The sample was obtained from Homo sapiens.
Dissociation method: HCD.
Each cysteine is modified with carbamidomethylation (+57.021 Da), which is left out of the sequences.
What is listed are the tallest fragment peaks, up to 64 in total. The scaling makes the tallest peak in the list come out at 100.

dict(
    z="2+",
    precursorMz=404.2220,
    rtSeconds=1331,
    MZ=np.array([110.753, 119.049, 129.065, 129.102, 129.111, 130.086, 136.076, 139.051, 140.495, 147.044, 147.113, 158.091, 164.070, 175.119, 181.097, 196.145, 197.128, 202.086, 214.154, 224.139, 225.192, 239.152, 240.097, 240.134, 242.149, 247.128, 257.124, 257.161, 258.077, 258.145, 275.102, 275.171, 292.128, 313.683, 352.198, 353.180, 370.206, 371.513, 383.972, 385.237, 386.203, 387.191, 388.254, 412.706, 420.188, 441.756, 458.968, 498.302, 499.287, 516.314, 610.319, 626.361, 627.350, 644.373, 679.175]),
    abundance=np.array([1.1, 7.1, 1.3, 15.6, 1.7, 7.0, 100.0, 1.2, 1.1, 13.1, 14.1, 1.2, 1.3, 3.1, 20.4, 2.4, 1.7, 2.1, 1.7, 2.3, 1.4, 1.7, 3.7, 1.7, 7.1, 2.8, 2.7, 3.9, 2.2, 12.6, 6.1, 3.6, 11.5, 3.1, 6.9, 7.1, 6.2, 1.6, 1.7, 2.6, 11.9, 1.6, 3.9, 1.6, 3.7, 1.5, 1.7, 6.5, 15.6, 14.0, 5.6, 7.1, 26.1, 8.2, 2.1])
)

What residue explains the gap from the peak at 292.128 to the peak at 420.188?
Subtraction gives 128.060, which matches the residue mass of glutamine (Q) (128.059).

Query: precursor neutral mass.
It comes to 806.429 Da, via (m/z − 1.00728) × 2.

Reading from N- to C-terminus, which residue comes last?
Residue: lysine (K).

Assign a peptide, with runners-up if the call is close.
YQQLQK, probability 99%

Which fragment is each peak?
y1-18 (129.102), y1-17 (130.086), imm Y (136.076), y1 (147.113), internal-QL-28 (214.154), internal-QL (242.149), internal-QQ (257.124), y2-18 (257.161), y2-17 (258.145), b2-17 (275.102), y2 (275.171), b2 (292.128), internal-QQL (370.206), y3 (388.254), b3 (420.188), y4-18 (498.302), y4-17 (499.287), y4 (516.314), y5-17 (627.350), y5 (644.373)

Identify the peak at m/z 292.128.
Assignment for m/z 292.128: b2, i.e. the first 2 residues (YQ), charge 1+.

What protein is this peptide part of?
BRCA2 and CDKN1A-interacting protein (BCCIP, Q9P287), residues 196 to 201 (other genes whose proteins hold it: 3).

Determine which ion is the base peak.
The ion at m/z 136.076 is imm Y, corresponding to the immonium ion of tyrosine.